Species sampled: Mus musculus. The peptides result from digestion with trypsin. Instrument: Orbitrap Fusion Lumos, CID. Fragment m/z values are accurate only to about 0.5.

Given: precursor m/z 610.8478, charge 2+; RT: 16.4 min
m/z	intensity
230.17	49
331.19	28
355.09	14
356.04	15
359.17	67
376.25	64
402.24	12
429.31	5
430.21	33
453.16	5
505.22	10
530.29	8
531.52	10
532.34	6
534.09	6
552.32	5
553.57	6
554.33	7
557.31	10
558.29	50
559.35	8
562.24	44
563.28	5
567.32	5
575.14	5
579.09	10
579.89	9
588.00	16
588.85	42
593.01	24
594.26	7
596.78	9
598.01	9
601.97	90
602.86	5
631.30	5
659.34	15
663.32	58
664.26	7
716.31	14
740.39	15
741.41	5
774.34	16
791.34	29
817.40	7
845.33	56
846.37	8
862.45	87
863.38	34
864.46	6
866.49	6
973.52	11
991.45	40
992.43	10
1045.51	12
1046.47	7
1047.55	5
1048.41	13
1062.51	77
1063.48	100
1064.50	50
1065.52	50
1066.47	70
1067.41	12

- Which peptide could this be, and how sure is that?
  - [TMT6plex]-EAQTGEK[TMT6plex]: 0.99

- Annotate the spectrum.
  y1 376.25
y2 505.22
y3 562.24
y4 663.32
y5 791.34
y6 862.45
b1 359.17
b2 430.21
b3 558.29
b4 659.34
b5 716.31
b6 845.33
y5-NH3 774.34
a1 331.19
a2 402.24
a3 530.29
a4 631.30
a6 817.40
parent-H2O++ 601.97
b3 M+1 559.35
y3 M+1 563.28
y4 M+1 664.26
b6 M+1 846.37
y6 M+1 863.38